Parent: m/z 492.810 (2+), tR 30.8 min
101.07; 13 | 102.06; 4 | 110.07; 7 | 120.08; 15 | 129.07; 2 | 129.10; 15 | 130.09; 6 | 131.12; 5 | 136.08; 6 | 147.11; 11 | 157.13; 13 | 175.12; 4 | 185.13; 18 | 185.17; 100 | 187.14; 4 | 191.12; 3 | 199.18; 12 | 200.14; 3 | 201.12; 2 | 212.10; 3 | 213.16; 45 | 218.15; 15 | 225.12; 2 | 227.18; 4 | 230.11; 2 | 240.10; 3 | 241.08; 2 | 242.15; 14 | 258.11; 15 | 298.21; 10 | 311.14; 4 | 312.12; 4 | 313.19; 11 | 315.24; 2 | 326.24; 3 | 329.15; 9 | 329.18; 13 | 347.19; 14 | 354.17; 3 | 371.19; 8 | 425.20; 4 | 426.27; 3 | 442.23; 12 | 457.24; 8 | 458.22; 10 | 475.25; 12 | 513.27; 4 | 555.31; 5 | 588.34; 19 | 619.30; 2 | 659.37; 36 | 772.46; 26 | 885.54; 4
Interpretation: VLIALQEAK
Confidence in the match: 0.99
Runners-up: nothing close
Mods: none
Formula: C45H81N11O13
Calculated mass: 983.6015 Da
Matched intensity: 87%
Cleavages seen: 8 of 8
Protein match: Complement C3 (C3, A0A9L0RG95)
Location: 1220-1228
Organism: Equus caballus
Observed mass: 983.605 Da
Cleavage: one end was not made by the enzyme
Fragment annotation: 147.11 = y1; 218.15 = y2; 347.19 = y3; 475.25 = y4; 588.34 = y5; 659.37 = y6; 772.46 = y7; 885.54 = y8; 213.16 = b2; 326.24 = b3; 129.10 = y1-H2O; 130.09 = y1-NH3; 200.14 = y2-H2O; 201.12 = y2-NH3; 329.18 = y3-H2O; 457.24 = y4-H2O; 458.22 = y4-NH3; 185.17 = a2; 157.13 = int. IA-CO; 185.13 = int. IA; 199.18 = int. LI-CO; 227.18 = int. LI; 230.11 = int. QE-CO; 240.10 = int. QE-H2O; 242.15 = int. LQ; 258.11 = int. QE; 298.21 = int. LIA; 311.14 = int. QEA-H2O; 313.19 = int. ALQ; 329.15 = int. QEA; 371.19 = int. LQE; 426.27 = int. IALQ; 442.23 = int. ALQE; 101.07 = immonium Q; 102.06 = immonium E

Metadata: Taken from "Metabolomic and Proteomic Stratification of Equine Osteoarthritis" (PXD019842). organism=Equus caballus. Conditions of this sample: material: synovial fluid; extract: native (no depletion). The peptides result from digestion with trypsin. Data acquired on Q Exactive.